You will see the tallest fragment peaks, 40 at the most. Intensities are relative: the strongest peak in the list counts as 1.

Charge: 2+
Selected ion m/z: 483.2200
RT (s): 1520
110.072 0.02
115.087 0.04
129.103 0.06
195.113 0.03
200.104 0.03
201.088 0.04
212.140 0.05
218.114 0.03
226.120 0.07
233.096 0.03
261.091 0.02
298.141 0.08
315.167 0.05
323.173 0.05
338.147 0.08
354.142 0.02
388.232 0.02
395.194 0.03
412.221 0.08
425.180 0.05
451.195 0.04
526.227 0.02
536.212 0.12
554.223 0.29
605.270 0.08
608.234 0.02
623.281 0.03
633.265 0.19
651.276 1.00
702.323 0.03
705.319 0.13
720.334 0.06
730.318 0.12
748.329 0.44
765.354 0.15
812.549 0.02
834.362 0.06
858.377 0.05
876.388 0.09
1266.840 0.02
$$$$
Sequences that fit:
- AEHSEPPQA (prob. 99%)
PTMs: none | Elemental formula: C40H60N12O16 | Theoretical neutral mass: 964.4250 Da | Backbone bonds with an ion: 7 of 8 | Source protein: Pancreatic progenitor cell differentiation and proliferation factor (PPDPF, Q9H3Y8) | Position in protein: 75-83 | Taxon: Homo sapiens
Fragment assignments:
218.114,y2
315.167,y3
412.221,y4
765.354,y7
201.088,b2
338.147,b3
425.180,b4
554.223,b5
651.276,b6
748.329,b7
876.388,b8
200.104,y2-H2O
298.141,y3-NH3
395.194,y4-NH3
536.212,b5-H2O
633.265,b6-H2O
730.318,b7-H2O
858.377,b8-H2O
526.227,a5
623.281,a6
720.334,a7
195.113,int PP
226.120,int PQ
323.173,int PPQ
354.142,int EHS
451.195,int HSEP
110.072,imm(H)

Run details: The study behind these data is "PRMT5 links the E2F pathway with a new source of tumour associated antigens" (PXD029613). Sample source (organism): Homo sapiens. Recorded for this sample: strain: HCT116; material: colon cancer cells. Peptides analyzed as is, no protease digest. Data were collected on Orbitrap Fusion Lumos.